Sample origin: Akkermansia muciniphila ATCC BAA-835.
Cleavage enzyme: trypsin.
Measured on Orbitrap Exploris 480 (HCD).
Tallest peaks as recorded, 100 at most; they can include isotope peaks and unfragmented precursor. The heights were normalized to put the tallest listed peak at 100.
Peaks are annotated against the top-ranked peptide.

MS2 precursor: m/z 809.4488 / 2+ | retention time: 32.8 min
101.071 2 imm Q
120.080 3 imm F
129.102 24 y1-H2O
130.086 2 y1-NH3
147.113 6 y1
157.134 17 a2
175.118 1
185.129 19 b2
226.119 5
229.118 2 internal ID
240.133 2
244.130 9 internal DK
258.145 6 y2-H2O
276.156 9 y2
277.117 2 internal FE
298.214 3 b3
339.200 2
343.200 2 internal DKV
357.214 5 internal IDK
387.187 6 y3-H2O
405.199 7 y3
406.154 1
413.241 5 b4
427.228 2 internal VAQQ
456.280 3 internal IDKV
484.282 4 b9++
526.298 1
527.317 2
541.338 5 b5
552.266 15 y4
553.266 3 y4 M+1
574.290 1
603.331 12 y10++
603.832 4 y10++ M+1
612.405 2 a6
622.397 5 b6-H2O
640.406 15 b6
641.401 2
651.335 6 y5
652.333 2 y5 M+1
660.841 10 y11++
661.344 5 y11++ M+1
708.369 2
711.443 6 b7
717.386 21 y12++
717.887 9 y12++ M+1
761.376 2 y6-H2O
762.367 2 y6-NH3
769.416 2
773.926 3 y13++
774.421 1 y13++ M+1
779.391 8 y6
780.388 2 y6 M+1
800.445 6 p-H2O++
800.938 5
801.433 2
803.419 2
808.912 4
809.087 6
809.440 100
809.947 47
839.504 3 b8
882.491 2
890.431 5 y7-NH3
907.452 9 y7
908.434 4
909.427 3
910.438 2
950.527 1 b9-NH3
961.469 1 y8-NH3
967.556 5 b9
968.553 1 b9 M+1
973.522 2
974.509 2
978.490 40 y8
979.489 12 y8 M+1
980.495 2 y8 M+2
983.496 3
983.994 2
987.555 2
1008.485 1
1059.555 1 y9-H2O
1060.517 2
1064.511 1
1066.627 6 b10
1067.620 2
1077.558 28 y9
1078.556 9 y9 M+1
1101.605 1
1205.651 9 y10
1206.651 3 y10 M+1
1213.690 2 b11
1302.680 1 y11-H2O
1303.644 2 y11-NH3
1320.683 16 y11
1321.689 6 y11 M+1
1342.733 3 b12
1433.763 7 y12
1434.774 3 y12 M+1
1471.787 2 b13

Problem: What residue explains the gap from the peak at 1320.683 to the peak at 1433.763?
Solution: Gap 113.080: leucine or isoleucine (L/I), residue mass 113.084.

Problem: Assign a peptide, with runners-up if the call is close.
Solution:
#1 AIIDKVAQQVFEEK: 0.99

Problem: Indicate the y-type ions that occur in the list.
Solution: y1, y2, y3, y4, y5, y6, y7, y8, y9, y10, y11, y12 and y13.